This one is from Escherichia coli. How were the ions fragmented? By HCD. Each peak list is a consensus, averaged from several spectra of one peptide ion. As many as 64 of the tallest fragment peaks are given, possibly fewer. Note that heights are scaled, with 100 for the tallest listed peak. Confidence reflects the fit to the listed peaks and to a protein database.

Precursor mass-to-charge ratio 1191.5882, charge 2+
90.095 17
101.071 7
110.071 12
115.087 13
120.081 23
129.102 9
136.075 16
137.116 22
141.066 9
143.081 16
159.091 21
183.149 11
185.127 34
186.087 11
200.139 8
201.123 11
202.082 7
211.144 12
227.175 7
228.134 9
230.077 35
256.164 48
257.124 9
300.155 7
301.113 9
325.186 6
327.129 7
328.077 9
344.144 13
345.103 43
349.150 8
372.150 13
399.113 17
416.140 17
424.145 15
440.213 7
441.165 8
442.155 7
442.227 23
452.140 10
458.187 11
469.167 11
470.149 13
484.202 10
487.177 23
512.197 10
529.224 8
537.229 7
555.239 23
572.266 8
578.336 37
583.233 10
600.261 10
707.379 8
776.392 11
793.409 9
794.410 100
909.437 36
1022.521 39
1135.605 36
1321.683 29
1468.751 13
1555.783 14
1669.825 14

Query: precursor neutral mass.
Result 2381.162 Da; calc: (m/z − 1.00728) × 2.

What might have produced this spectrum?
{"AANDDLLNSFWLLDSEK(+8)GEAR(+10)": "99%"}

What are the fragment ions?
115.087,a2
120.081,F immonium
143.081,b2
159.091,W immonium
185.127,y1
186.087,internal AN
200.139,internal LN-CO
202.082,internal NS
227.175,internal LL
228.134,internal LN
230.077,internal ND
256.164,y2
257.124,b3
301.113,internal AND
344.144,internal DDL
345.103,internal NDD
349.150,internal NSF
372.150,b4
416.140,internal ANDD
442.227,y4
458.187,internal NDDL
469.167,b5-H2O
470.149,b5-NH3
487.177,b5
572.266,a6
578.336,y5
583.233,b6-NH3
600.261,b6
707.379,y6
794.410,y7
909.437,y8
1022.521,y9
1135.605,y10
1321.683,y11
1468.751,y12
1555.783,y13
1669.825,y14

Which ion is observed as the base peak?
Ion: y7. m/z: 794.410. Corresponds to the last 7 residues (SEKGEAR), charge 1+.

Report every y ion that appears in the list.
y1, y2, y4, y5, y6, y7, y8, y9, y10, y11, y12, y13 and y14.

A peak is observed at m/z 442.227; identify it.
The peak at m/z 442.227 comes from y4, that is, the last 4 residues (GEAR), charge 1+.

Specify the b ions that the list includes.
b2, b3, b4, b5 and b6.